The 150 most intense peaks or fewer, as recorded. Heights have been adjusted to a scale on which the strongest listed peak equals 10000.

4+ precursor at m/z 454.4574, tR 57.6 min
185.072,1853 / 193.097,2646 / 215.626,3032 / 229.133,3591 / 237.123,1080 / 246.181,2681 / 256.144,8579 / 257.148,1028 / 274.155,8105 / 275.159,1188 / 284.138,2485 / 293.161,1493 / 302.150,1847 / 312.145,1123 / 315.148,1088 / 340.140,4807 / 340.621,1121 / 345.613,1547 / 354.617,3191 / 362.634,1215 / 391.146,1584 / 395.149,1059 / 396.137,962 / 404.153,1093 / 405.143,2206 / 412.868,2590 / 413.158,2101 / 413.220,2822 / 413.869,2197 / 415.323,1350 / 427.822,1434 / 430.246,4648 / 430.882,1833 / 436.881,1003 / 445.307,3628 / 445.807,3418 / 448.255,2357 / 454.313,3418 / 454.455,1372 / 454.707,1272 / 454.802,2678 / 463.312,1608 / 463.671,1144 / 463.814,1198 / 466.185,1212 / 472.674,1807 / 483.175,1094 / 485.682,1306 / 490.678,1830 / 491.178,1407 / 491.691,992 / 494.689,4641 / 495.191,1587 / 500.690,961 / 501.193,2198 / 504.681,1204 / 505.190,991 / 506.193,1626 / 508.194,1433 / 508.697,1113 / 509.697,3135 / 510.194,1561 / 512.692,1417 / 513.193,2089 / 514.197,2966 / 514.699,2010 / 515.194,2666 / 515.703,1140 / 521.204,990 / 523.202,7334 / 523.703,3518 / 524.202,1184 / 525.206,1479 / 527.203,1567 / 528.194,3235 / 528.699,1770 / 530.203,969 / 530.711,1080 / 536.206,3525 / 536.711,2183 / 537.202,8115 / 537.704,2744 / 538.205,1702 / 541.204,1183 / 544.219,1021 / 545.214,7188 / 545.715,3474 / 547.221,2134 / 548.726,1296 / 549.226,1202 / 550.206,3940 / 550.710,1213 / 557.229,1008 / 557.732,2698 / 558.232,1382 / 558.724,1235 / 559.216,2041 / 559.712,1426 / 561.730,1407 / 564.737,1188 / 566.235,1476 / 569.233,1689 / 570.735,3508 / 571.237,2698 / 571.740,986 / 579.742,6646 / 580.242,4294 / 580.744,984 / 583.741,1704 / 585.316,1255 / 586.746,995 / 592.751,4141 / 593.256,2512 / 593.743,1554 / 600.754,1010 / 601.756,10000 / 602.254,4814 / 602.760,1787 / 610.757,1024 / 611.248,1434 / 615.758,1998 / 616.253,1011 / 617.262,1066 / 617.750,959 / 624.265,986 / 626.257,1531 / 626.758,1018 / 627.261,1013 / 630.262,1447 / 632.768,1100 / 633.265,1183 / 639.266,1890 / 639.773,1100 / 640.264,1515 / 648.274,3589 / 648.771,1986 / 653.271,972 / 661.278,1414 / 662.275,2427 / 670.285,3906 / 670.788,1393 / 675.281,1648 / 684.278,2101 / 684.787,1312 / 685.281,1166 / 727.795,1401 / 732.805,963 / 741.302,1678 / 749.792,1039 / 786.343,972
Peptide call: unknown
Neutral mass: 1813.800 Da

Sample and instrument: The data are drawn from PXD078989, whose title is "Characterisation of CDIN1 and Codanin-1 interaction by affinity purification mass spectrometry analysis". Sample species: Homo sapiens. Recorded for this sample: strain: HUDEP-2. For digestion, trypsin was used. Instrument and fragmentation method: Q Exactive, HCD.